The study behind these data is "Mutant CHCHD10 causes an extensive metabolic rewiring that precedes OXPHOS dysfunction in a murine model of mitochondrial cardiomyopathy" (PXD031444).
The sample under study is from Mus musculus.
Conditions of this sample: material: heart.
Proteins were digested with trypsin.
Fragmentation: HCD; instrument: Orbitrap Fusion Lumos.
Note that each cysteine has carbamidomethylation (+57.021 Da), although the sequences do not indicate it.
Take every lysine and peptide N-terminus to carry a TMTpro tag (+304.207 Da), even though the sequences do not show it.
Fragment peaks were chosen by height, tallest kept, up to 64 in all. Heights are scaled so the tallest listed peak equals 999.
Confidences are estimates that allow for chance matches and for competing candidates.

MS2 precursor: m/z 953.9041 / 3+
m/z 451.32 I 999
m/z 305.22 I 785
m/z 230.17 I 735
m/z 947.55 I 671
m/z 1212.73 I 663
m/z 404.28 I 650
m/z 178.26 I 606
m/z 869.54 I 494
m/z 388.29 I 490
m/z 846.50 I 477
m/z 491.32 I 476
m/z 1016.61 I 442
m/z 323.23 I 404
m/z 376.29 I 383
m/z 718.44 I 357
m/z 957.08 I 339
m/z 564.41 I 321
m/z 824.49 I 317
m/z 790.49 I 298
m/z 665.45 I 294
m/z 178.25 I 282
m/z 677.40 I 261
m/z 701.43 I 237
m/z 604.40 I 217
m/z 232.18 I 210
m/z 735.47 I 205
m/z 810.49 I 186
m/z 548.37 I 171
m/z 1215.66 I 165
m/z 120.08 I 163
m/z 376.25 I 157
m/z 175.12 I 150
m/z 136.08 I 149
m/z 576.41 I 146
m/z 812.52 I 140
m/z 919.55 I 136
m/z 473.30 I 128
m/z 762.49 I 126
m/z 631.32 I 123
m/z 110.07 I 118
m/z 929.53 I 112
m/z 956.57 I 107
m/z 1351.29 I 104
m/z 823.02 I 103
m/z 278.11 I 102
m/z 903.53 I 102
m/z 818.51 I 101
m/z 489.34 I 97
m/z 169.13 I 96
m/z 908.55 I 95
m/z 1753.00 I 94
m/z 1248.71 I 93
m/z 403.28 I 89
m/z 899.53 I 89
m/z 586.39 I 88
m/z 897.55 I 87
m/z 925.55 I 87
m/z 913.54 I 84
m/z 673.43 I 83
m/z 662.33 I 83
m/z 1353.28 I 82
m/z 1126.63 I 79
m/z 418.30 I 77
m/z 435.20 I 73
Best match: VSINQTPGNKPVFGFTIK
Assignment confidence: 99%
Molecular formula: C114[13C]21H218N26[15N]6O34
Monoisotopic mass: 2858.6840 Da
Share of listed intensity explained: 60%
Bonds covered: 14 of 17
Protein match: LIM domain only 7 (Lmo7, A0AAQ4VMW3)
Residues: 1037-1054
Precursor neutral mass: 2858.690 Da
Residues the ladder does not order: P7-N9, P11-V12
What each peak is: 120.08 is F immonium, 305.22 is whole tag, 376.29 is a1, 404.28 is b1, 451.32 is y1, 473.30 is b2-H2O, 491.32 is b2, 564.41 is y2, 576.41 is a3, 586.39 is b3-H2O, 604.40 is b3, 665.45 is y3, 701.43 is int(PGNK), 718.44 is b4, 812.52 is y4, 818.51 is a5, 823.02 is y9²⁺, 824.49 is b10²⁺, 846.50 is b5, 869.54 is y5, 897.55 is int(PGNKPV), 913.54 is b12-H2O²⁺, 919.55 is a6, 947.55 is b6, 957.08 is y12²⁺, 1016.61 is y6, 1212.73 is y8, 1215.66 is b9